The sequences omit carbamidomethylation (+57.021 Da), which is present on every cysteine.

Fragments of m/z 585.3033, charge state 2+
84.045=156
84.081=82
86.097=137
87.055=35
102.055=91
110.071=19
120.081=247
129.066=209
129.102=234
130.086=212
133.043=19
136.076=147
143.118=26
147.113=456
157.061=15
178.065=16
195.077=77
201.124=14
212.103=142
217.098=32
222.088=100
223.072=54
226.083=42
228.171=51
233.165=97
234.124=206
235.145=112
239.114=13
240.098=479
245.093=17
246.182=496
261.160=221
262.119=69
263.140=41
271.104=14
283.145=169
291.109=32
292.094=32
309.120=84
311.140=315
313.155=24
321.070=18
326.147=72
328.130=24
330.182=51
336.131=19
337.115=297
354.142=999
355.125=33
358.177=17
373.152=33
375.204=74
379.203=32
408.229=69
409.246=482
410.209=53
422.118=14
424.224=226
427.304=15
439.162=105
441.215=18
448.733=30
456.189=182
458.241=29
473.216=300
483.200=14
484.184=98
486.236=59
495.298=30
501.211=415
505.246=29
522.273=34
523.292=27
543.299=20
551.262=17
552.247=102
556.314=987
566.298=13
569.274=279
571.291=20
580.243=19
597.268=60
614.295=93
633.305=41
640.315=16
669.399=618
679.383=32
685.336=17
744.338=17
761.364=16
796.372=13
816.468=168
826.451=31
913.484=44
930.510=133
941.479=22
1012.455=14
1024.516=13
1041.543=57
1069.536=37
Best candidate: (pyro)-EQNFIFYVK
Probability correct: 99%
Modified residues: cyclisation to pyroglutamate on the N-terminus; Precursor mass error: +0.3 ppm; Explained intensity: 82%; Precursor neutral mass: 1168.592 Da
Fragment ions: 84.045 is a(1); 84.081 is imm(K-NH3); 86.097 is imm(L/I); 87.055 is imm(N); 102.055 is imm(E); 120.081 is imm(F); 129.102 is y(1)-H2O; 130.086 is y(1)-NH3; 136.076 is imm(Y); 147.113 is y(1); 212.103 is a(2); 222.088 is b(2)-H2O; 223.072 is b(2)-NH3; 228.171 is y(2)-H2O; 233.165 is internal FI-CO; 234.124 is internal NF-CO; 235.145 is internal YV-CO; 240.098 is b(2); 246.182 is y(2); 261.160 is internal FI; 262.119 is internal NF; 263.140 is internal YV; 283.145 is internal FY-CO; 311.140 is internal FY; 326.147 is a(3); 336.131 is b(3)-H2O; 337.115 is b(3)-NH3; 354.142 is b(3); 375.204 is internal NFI; 408.229 is internal FIF; 409.246 is y(3); 410.209 is internal FYV; 424.224 is internal IFY; 473.216 is a(4); 483.200 is b(4)-H2O; 484.184 is b(4)-NH3; 501.211 is b(4); 522.273 is internal NFIF; 523.292 is internal IFYV; 556.314 is y(4); 571.291 is internal FIFY; 597.268 is b(5)-NH3; 614.295 is b(5); 669.399 is y(5); 744.338 is b(6)-NH3; 761.364 is b(6); 816.468 is y(6); 913.484 is y(7)-NH3; 930.510 is y(7); 1041.543 is y(8)-NH3

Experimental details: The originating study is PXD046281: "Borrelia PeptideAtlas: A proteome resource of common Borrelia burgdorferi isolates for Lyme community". organism=Borreliella burgdorferi. Experimental condition: run type: fraction series; strain: B31-5A4; extract: total proteome, high pH reversed-phase fractionation; fraction: fraction 6.